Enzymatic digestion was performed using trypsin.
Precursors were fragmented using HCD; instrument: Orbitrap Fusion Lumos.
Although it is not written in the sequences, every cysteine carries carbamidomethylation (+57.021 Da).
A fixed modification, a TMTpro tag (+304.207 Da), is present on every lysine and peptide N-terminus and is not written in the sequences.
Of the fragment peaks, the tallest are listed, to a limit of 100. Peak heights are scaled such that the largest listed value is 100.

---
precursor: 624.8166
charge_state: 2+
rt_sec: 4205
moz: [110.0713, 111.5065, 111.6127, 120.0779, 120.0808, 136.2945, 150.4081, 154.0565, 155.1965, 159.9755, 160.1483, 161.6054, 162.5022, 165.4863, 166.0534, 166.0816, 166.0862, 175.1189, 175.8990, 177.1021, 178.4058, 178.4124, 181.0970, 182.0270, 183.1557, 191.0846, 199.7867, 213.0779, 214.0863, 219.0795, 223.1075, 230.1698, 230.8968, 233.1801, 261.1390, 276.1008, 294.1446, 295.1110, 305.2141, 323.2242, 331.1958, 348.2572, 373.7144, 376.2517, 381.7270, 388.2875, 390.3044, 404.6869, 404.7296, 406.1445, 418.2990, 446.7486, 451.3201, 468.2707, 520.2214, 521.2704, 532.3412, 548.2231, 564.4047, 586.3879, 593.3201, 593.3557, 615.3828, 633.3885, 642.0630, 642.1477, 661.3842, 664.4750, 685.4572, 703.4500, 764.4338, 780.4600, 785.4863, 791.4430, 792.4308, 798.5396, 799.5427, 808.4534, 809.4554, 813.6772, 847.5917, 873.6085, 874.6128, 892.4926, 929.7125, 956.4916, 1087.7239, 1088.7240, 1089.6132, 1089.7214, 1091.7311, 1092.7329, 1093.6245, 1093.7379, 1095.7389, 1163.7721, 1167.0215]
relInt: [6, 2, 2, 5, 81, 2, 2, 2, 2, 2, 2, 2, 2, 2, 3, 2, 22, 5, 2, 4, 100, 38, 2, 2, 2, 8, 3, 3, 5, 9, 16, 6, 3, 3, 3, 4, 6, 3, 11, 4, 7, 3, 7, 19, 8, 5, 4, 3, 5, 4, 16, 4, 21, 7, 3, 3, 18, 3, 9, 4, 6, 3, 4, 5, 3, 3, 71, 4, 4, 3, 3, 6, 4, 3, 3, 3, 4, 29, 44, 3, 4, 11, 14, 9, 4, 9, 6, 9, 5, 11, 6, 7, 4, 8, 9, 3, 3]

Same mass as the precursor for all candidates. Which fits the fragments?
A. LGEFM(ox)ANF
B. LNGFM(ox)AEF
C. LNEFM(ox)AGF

Selected: C, LNEFM(ox)AGF. b and y ions matched: 2 for A, 3 for B and 7 for C.

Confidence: high
Peak identities:
120.0808 Imm-F
661.3842 b(3)
808.4534 b(4)
166.0862 y(1)
532.3412 b(2)
418.2990 b(1)
223.1075 y(2)
305.2141 tag ion
294.1446 y(3)
780.4600 a(4)
633.3885 a(3)
276.1008 internal-M(ox)AG
390.3044 a(1)